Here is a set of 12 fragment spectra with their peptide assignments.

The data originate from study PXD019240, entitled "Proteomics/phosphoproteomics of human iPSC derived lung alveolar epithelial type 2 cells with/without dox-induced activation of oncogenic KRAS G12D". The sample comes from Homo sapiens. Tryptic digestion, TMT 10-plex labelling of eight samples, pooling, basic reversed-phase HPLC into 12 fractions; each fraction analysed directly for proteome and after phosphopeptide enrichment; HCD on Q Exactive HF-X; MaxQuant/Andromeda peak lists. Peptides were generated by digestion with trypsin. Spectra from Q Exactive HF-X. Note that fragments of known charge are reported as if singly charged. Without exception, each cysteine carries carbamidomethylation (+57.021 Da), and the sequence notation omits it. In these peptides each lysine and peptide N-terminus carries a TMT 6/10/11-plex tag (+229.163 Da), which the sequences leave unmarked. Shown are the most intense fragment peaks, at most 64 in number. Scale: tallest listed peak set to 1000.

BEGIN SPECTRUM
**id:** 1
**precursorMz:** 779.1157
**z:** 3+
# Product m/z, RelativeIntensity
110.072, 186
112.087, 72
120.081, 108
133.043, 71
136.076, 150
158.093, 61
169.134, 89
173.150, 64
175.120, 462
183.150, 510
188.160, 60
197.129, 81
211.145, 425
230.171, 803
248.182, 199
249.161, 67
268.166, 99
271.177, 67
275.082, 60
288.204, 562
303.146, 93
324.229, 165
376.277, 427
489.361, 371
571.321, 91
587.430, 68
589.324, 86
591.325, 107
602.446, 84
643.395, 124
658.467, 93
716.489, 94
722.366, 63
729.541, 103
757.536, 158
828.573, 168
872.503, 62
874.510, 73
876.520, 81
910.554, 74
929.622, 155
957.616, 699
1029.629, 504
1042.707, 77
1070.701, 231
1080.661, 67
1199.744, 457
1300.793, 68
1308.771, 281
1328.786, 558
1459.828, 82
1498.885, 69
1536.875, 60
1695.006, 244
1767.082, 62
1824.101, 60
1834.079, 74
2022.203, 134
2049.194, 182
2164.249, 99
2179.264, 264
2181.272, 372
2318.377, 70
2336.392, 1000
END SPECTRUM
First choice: KAVAEIEEMCNILK, probability 99%
Mods: only the fixed ones
Backbone bonds with an ion: 13 of 13
From protein: Glycine amidinotransferase, mitochondrial (GATM, P50440)
Residues: 122-135
Species: Homo sapiens
Assigned peaks: 133.043 immonium C(cam), 230.171 whole tag, 376.277 y1, 489.361 y2, 587.430 b1, 602.446 y3, 658.467 b2, 716.489 y4, 729.541 a3, 757.536 b3, 828.573 b4, 876.520 y5, 929.622 a5, 957.616 b5, 1042.707 a6, 1070.701 b6, 1199.744 b7, 1300.793 a8, 1328.786 b8, 1459.828 b9

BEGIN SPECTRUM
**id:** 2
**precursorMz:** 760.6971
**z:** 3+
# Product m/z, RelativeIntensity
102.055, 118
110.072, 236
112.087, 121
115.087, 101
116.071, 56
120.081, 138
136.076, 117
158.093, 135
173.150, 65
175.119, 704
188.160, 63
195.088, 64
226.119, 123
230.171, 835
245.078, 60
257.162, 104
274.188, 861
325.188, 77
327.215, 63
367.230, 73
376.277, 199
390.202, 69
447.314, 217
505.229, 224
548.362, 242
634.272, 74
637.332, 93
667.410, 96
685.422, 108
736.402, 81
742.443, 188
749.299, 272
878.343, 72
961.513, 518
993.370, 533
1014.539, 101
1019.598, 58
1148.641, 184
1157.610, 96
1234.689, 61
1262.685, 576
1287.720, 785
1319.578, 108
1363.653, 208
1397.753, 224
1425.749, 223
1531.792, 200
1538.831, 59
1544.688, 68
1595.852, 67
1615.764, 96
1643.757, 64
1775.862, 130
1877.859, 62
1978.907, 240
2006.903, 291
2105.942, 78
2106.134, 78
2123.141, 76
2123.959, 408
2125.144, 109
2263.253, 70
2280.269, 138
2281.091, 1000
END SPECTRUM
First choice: CDEDEDIGRPQVFSEVR, probability 99%
Mods: only the fixed ones
Backbone bonds with an ion: 12 of 16
From protein: Cation-independent mannose-6-phosphate receptor (IGF2R, P11717)
Residues: 1957-1973
Species: Homo sapiens
Assigned peaks: 102.055 immonium E, 112.087 immonium R-NH3, 120.081 immonium F, 158.093 y1-NH3, 175.119 y1, 226.119 int. PQ, 230.171 whole tag, 245.078 int. DE, 257.162 y2-NH3, 274.188 y2, 325.188 int. PQV, 327.215 int. IGR, 390.202 b1, 505.229 b2, 634.272 b3, 637.332 y5, 736.402 y6, 749.299 b4, 878.343 b5, 961.513 y8, 993.370 b6, 1157.610 y10-NH3, 1287.720 y11, 1319.578 b9, 1531.792 y13, 1544.688 b11, 1615.764 a12, 1643.757 b12, 1775.862 y15, 1877.859 b14, 1978.907 a15, 2006.903 b15

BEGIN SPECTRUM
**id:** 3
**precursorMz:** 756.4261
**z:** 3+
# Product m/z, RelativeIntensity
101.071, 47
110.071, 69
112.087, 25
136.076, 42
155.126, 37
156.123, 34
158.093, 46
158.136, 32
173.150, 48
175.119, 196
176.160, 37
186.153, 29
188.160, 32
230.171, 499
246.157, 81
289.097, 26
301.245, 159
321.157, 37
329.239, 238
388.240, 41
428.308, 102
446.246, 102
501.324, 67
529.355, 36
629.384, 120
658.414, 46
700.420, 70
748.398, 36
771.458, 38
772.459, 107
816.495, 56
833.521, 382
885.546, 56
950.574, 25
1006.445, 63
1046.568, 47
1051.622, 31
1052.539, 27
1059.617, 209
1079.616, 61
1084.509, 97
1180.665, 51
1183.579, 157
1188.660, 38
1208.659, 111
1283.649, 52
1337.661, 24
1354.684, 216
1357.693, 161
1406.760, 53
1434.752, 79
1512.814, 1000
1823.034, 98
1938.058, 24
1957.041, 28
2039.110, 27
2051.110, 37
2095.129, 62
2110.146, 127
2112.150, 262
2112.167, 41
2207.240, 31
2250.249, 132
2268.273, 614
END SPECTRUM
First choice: TDFKEEPEPGFKR, probability 99%
Mods: only the fixed ones
Backbone bonds with an ion: 6 of 12
From protein: Glutamine--tRNA ligase (QARS1, P47897)
Residues: 617-629
Species: Homo sapiens
Assigned peaks: 112.087 immonium R-NH3, 158.093 y1-NH3, 175.119 y1, 230.171 whole tag, 446.246 b2, 816.495 y5-NH3, 833.521 y5, 950.574 b4, 1051.622 a5, 1059.617 y7, 1079.616 b5, 1180.665 a6, 1188.660 y8, 1208.659 b6, 1406.760 a8, 1434.752 b8

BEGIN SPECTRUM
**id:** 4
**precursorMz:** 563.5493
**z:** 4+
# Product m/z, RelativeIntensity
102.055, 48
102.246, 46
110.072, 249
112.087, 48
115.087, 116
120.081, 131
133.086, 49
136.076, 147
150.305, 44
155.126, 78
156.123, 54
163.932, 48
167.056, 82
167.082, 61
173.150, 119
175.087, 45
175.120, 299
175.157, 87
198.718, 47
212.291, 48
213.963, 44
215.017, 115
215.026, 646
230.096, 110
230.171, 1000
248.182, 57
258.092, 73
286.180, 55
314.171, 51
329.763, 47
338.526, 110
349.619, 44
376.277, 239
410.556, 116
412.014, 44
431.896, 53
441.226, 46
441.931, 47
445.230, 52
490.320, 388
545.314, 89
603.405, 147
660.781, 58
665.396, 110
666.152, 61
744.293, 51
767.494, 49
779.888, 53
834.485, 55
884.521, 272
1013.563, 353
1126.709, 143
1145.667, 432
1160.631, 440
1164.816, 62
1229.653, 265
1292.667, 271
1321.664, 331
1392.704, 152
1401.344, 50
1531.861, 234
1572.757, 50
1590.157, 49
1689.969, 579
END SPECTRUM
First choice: CKHEFCAPCINK, probability 99%
Mods: only the fixed ones
Backbone bonds with an ion: 6 of 11
From protein: E3 ubiquitin-protein ligase DTX3L (DTX3L, Q8TDB6)
Residues: 577-588
Species: Homo sapiens
Assigned peaks: 102.055 immonium E, 110.072 immonium H, 120.081 immonium F, 230.171 whole tag, 338.526 b4(3+), 376.277 y1, 490.320 y2, 603.405 y3, 884.521 b3, 1013.563 b4, 1160.631 b5

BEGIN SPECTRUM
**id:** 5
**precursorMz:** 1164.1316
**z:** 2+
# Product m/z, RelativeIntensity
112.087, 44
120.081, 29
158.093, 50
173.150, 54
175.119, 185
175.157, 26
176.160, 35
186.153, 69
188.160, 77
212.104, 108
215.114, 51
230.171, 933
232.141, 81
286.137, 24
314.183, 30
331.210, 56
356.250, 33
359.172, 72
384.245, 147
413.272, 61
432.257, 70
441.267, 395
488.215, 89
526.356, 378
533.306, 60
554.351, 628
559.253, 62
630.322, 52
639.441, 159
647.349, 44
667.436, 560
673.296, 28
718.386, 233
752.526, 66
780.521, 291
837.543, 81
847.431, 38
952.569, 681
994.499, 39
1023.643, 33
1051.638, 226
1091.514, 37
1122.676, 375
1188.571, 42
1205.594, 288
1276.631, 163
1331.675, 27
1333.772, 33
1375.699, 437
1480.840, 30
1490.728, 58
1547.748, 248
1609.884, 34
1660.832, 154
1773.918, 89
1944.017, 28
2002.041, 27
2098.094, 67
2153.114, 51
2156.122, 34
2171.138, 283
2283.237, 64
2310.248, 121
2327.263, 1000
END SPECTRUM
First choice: PGGLLLGDVAPNFEANTTVGR, probability 99%
Mods: only the fixed ones
Backbone bonds with an ion: 18 of 20
From protein: Peroxiredoxin-6 (PRDX6, P30041)
Residues: 2-22
Species: Homo sapiens
Assigned peaks: 112.087 immonium R-NH3, 120.081 immonium F, 158.093 y1-NH3, 175.119 y1, 212.104 int. PN, 215.114 y2-NH3, 230.171 whole tag, 232.141 y2, 314.183 y3-NH3, 331.210 y3, 356.250 a2, 359.172 int. PNF, 384.245 b2, 413.272 a3, 432.257 y4, 441.267 b3, 488.215 int. PNFE, 526.356 a4, 533.306 y5, 554.351 b4, 559.253 int. PNFEA, 630.322 y6-NH3, 639.441 a5, 647.349 y6, 667.436 b5, 673.296 int. PNFEAN, 718.386 y7, 752.526 a6, 780.521 b6, 837.543 b7, 847.431 y8, 952.569 b8, 994.499 y9, 1023.643 a9, 1051.638 b9, 1091.514 y10-NH3, 1122.676 b10, 1188.571 y11-NH3, 1205.594 y11, 1276.631 y12, 1333.772 b12, 1375.699 y13, 1480.840 b13, 1490.728 y14, 1547.748 y15, 1609.884 b14, 1660.832 y16, 1773.918 y17, 1944.017 y19, 2327.263 prec

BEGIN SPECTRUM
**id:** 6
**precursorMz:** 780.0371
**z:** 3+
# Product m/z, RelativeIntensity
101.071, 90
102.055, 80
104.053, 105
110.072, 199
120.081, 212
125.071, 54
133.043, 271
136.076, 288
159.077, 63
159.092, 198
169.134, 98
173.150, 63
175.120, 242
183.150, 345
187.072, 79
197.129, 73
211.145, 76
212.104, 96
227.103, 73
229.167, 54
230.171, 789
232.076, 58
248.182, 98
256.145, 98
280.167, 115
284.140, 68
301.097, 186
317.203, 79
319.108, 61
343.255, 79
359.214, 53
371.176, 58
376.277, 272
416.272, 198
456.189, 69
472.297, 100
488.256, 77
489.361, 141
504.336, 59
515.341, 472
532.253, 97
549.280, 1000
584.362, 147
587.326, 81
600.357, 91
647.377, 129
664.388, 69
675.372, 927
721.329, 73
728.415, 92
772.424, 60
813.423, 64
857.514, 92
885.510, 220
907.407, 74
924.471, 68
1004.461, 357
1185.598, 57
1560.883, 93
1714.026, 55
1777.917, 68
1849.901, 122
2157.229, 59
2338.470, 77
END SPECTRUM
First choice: SVVCPICASMPWGDPNYR, probability 99%
Mods: only the fixed ones
Backbone bonds with an ion: 11 of 17
From protein: E3 ubiquitin-protein ligase RNF114 (RNF114, Q9Y508)
Residues: 170-187
Species: Homo sapiens
Assigned peaks: 104.053 immonium M, 133.043 immonium C(cam), 136.076 immonium Y, 159.077 int. AS, 159.092 immonium W, 175.120 y1, 183.150 int. PI-CO, 211.145 int. PI, 212.104 int. PN, 230.171 whole tag, 232.076 int. CA, 256.145 int. PW-CO, 284.140 int. PW, 301.097 int. CAS-H2O, 317.203 b1, 319.108 int. CAS, 371.176 int. CPI, 416.272 b2, 456.189 int. PWGD, 515.341 b3, 532.253 y4-NH3, 549.280 y4, 647.377 a4, 675.372 b4, 721.329 y6, 772.424 b5, 857.514 a6, 885.510 b6, 907.407 y7, 1004.461 y8, 1185.598 b9-H2O

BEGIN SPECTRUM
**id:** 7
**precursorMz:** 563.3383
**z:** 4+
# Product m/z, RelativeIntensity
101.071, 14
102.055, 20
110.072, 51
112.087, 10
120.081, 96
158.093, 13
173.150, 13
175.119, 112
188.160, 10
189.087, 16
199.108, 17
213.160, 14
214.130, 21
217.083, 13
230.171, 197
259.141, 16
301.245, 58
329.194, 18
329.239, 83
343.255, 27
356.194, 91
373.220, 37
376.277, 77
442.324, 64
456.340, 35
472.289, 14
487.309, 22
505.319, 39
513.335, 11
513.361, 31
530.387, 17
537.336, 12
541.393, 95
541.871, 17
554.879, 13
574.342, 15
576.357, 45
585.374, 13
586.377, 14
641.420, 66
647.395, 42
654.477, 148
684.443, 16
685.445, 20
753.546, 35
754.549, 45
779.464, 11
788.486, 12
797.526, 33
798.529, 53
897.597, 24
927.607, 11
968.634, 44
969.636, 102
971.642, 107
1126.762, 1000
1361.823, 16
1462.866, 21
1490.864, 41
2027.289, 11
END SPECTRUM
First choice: LLGQFSEKELAAEK, probability 99%
Mods: only the fixed ones
Backbone bonds with an ion: 11 of 13
From protein: Biliverdin reductase A (BLVRA, P53004)
Residues: 262-275
Species: Homo sapiens
Assigned peaks: 101.071 immonium Q, 102.055 immonium E, 120.081 immonium F, 230.171 whole tag, 343.255 b1, 376.277 y1, 456.340 b2, 487.309 y2-H2O, 505.319 y2, 513.361 b3, 576.357 y3, 641.420 b4, 647.395 y4, 788.486 b5, 1361.823 b8, 1462.866 y9, 1490.864 b9

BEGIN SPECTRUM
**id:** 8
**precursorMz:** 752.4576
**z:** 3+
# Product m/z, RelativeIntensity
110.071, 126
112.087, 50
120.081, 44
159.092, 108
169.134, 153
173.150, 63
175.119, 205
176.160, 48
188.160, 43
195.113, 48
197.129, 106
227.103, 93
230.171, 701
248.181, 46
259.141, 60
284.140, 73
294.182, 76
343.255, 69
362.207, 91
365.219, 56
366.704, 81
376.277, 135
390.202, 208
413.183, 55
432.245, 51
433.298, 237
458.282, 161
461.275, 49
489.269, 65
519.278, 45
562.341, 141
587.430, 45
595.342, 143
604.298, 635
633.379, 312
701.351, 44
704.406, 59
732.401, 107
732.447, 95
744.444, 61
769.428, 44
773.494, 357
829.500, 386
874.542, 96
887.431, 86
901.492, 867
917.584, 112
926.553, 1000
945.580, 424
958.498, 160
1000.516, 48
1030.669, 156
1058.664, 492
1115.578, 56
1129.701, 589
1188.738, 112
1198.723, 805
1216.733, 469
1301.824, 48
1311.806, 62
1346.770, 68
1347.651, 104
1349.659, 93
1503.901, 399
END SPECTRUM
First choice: KADTALASIPPVAEGK, probability 99%
Mods: only the fixed ones
Backbone bonds with an ion: 14 of 15
From protein: OTU domain-containing protein 4 (OTUD4, Q01804)
Residues: 945-960
Species: Homo sapiens
Assigned peaks: 169.134 int. PV-CO, 195.113 int. PP, 197.129 int. PV, 230.171 whole tag, 294.182 int. PPV, 365.219 int. PPVA, 376.277 y1, 433.298 y2, 562.341 y3, 587.430 b1, 633.379 y4, 732.447 y5, 773.494 b3, 829.500 y6, 874.542 b4, 917.584 a5, 926.553 y7, 945.580 b5, 1030.669 a6, 1058.664 b6, 1129.701 b7, 1188.738 a8, 1198.723 b8-H2O, 1216.733 b8, 1311.806 b9-H2O

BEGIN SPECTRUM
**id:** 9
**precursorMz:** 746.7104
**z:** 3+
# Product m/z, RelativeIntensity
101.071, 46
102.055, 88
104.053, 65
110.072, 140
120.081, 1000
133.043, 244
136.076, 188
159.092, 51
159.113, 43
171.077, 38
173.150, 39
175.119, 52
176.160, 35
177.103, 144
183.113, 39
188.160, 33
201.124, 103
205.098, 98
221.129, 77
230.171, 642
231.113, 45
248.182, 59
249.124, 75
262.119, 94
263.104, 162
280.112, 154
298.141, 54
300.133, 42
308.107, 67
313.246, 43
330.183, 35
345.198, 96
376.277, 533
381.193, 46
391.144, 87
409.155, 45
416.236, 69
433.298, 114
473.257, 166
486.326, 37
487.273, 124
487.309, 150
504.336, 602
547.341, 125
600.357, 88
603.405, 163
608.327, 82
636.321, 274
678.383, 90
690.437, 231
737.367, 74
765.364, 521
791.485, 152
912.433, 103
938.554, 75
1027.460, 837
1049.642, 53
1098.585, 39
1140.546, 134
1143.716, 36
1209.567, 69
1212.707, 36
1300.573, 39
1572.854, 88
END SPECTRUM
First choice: DAGYEFDICFTSVQK, probability 99%
Mods: only the fixed ones
Backbone bonds with an ion: 14 of 14
From protein: Phosphoglycerate mutase 1 (PGAM1, P18669)
Residues: 47-61
Species: Homo sapiens
Assigned peaks: 101.071 immonium Q, 102.055 immonium E, 120.081 immonium F, 133.043 immonium C(cam), 136.076 immonium Y, 221.129 int. FT-CO, 230.171 whole tag, 231.113 int. FT-H2O, 249.124 int. FT, 263.104 int. FD, 280.112 int. CF-CO, 308.107 int. CF, 345.198 b1, 376.277 y1, 391.144 int. CFT-H2O, 409.155 int. CFT, 416.236 b2, 473.257 b3, 486.326 y2-H2O, 487.309 y2-NH3, 504.336 y2, 603.405 y3, 608.327 a4, 636.321 b4, 690.437 y4, 737.367 a5, 765.364 b5, 791.485 y5, 912.433 b6, 938.554 y6, 1027.460 b7, 1098.585 y7, 1140.546 b8, 1300.573 b9

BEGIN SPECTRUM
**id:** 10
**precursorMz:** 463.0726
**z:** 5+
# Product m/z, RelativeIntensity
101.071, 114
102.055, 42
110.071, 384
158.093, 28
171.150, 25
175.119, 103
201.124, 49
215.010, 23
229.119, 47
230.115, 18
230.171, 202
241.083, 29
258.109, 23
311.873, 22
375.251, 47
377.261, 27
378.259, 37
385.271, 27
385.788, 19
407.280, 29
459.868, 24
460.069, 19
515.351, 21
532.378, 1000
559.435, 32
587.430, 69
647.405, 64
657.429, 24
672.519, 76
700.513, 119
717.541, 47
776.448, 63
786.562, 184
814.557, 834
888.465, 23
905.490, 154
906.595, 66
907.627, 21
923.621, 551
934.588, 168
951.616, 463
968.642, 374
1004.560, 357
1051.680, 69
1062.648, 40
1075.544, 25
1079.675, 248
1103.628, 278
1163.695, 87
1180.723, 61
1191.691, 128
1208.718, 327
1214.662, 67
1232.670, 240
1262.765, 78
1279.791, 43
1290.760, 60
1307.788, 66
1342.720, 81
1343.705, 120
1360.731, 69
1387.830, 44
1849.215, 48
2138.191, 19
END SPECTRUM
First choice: KLNHQEVVEEDKR, probability 99%
Mods: only the fixed ones
Backbone bonds with an ion: 12 of 12
From protein: Pre-mRNA-splicing factor SYF2 (SYF2, O95926)
Residues: 49-61
Species: Homo sapiens
Assigned peaks: 101.071 immonium Q, 102.055 immonium E, 110.071 immonium H, 158.093 y1-NH3, 175.119 y1, 201.124 int. EV-CO, 229.119 int. EV, 230.115 int. QE-CO, 230.171 whole tag, 258.109 int. QE, 515.351 y2-NH3, 532.378 y2, 559.435 a1, 587.430 b1, 647.405 y3, 672.519 a2, 700.513 b2, 776.448 y4, 786.562 a3, 814.557 b3, 888.465 y5-NH3, 905.490 y5, 923.621 a4, 934.588 b4-NH3, 951.616 b4, 1004.560 y6, 1051.680 a5, 1062.648 b5-NH3, 1079.675 b5, 1103.628 y7, 1180.723 a6, 1191.691 b6-NH3, 1208.718 b6, 1214.662 y8-H2O, 1232.670 y8, 1279.791 a7, 1290.760 b7-NH3, 1307.788 b7, 1342.720 y9-H2O, 1343.705 y9-NH3, 1360.731 y9

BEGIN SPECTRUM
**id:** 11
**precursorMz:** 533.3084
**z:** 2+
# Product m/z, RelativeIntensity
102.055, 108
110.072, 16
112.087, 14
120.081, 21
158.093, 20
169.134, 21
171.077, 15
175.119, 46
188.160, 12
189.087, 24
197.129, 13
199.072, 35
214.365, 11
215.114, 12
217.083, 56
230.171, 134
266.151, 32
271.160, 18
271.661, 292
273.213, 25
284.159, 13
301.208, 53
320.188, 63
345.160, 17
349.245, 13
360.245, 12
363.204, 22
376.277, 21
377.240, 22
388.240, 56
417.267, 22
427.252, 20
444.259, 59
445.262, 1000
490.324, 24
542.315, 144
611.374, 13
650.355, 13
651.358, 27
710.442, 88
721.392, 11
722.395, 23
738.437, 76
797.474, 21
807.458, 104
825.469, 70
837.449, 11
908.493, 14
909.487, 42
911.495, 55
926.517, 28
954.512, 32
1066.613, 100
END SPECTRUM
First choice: FLCALGR, probability 90%
Mods: only the fixed ones
Backbone bonds with an ion: 5 of 6
From protein: Mediator of DNA damage checkpoint protein 1 (MDC1, Q14676)
Residues: 1937-1943
Species: Homo sapiens
Assigned peaks: 112.087 immonium R-NH3, 120.081 immonium F, 158.093 y1-NH3, 175.119 y1, 215.114 y2-NH3, 230.171 whole tag, 349.245 a1, 377.240 b1, 490.324 b2, 650.355 b3, 721.392 b4

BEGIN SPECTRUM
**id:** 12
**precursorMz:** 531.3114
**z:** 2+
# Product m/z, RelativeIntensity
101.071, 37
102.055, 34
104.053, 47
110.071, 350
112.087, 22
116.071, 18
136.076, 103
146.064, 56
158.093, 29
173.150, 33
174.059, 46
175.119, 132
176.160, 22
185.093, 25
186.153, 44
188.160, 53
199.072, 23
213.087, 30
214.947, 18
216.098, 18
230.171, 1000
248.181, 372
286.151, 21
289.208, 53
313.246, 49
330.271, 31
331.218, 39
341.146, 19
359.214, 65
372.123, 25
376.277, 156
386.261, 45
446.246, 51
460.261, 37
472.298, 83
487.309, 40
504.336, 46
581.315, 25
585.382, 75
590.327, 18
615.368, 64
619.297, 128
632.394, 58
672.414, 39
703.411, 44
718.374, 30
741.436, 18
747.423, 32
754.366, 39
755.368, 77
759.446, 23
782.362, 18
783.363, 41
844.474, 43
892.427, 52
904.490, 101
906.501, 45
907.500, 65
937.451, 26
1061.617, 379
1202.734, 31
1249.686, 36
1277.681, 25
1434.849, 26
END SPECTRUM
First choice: ELLSSQR, probability 90%
Mods: only the fixed ones
Backbone bonds with an ion: 6 of 6
From protein: SH3 and PX domain-containing protein 2B (SH3PXD2B, A1X283)
Residues: 315-321
Species: Homo sapiens
Assigned peaks: 101.071 immonium Q, 102.055 immonium E, 112.087 immonium R-NH3, 158.093 y1-NH3, 175.119 y1, 230.171 whole tag, 286.151 y2-NH3, 331.218 a1, 359.214 b1, 472.298 b2, 585.382 b3, 590.327 y5, 672.414 b4, 703.411 y6, 741.436 b5-H2O, 759.446 b5, 1061.617 prec